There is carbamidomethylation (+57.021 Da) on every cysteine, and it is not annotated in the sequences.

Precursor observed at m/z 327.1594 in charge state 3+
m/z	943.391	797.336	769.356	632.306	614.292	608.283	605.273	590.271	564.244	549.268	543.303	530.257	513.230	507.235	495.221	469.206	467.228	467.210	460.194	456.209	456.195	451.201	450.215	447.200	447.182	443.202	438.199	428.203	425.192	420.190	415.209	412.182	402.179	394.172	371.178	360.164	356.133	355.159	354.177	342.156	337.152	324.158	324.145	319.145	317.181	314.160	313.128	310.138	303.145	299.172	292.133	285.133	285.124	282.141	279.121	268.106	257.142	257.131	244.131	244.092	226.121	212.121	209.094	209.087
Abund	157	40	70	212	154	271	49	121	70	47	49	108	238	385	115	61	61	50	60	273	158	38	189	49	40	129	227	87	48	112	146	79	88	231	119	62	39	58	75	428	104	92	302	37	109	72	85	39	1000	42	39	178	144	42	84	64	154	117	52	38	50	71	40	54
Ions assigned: y(2) at 303.145, internal GFH at 342.156, y(4) at 507.235, b(4)-NH3 at 456.209, y(5) at 608.283, b(5)-NH3 at 513.230, y(3) at 450.215, y(2)-H2O at 285.133, internal TGFH at 443.202, y(5)-H2O at 590.271, b(5) at 530.257, b(3)-H2O at 354.177, b(3)-NH3 at 355.159, b(2) at 244.092
Likeliest peptide: QDKTGFHF
Assignment confidence: 99%
Also possible: none close
Elemental formula: C45H62N12O13
Calculated mass: 978.4559 Da
Residues the ladder does not order: Q1-D2, H7-F8

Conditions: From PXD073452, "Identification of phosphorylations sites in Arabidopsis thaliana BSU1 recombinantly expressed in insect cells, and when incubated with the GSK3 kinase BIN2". The specimen is from Arabidopsis thaliana. The protease used was chymotrypsin.